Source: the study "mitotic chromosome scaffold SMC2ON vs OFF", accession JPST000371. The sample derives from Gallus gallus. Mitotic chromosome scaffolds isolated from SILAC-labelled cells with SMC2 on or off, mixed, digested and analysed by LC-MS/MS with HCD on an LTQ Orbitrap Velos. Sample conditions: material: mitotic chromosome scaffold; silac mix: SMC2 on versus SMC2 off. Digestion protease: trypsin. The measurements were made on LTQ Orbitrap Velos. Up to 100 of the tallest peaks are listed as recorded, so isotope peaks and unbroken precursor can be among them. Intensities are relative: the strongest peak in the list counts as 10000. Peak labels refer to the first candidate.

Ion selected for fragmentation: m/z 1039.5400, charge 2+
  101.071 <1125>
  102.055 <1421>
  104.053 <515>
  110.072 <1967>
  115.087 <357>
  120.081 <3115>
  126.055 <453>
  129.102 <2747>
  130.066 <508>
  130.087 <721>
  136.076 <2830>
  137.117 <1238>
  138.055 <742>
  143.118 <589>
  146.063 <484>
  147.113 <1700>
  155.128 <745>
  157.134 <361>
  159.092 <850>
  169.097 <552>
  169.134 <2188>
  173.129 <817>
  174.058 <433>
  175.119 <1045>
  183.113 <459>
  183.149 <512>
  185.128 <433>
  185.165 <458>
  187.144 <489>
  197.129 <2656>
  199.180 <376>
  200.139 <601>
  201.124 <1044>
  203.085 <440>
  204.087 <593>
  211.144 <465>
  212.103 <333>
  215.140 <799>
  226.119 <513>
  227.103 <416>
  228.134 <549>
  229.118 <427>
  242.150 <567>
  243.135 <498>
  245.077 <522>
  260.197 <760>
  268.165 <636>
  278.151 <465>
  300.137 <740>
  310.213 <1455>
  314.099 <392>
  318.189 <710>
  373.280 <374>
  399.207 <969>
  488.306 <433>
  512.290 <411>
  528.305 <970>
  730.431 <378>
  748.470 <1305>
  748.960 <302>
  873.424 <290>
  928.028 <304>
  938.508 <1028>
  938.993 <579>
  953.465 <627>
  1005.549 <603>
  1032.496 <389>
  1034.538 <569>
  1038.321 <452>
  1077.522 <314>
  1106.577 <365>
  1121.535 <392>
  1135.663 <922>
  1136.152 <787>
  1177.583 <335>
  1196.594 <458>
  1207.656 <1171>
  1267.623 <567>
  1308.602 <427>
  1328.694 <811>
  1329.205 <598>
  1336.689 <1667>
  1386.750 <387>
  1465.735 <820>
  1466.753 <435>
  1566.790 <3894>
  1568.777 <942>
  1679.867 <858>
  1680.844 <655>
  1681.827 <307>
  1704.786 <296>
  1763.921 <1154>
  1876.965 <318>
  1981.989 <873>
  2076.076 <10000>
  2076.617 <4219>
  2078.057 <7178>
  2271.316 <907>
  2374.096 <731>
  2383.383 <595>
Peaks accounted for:
147.11 y1 +K
260.20 y2 +I
373.28 y3 +I
488.31 y4 +D
730.43 y6 +LE
1005.55 y8 +FQ
1207.66 y10 +TT
1336.69 y11 +E
1465.74 y12 +E
1566.79 y13 +T
1679.87 y14 +I
938.51 y16 2+ +PV
203.09 b2 +MA
300.14 b3 +P
399.21 b4 +V
512.29 b5 +I
129.10 y1-H2O
130.09 y1-NH3
2078.06 parent
268.17 internal APV
310.21 internal PVI
101.07 imm Q
102.06 imm E
104.05 imm M
120.08 imm F
Rank 1: MAPVITEETTFQLEDIIK [0.99]
Elemental formula: C93H152N20O31S
Calculated mass: 2077.0653 Da
Mass error: +0.1 ppm
Share of listed intensity explained: 35%
Backbone bonds with an ion: 13 of 17
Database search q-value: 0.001
Source protein: U3 small nucleolar ribonucleoprotein protein MPP10 (MPHOSPH10, A0A8V0ZUM7)
Organism: Gallus gallus
Measured neutral mass: 2077.065 Da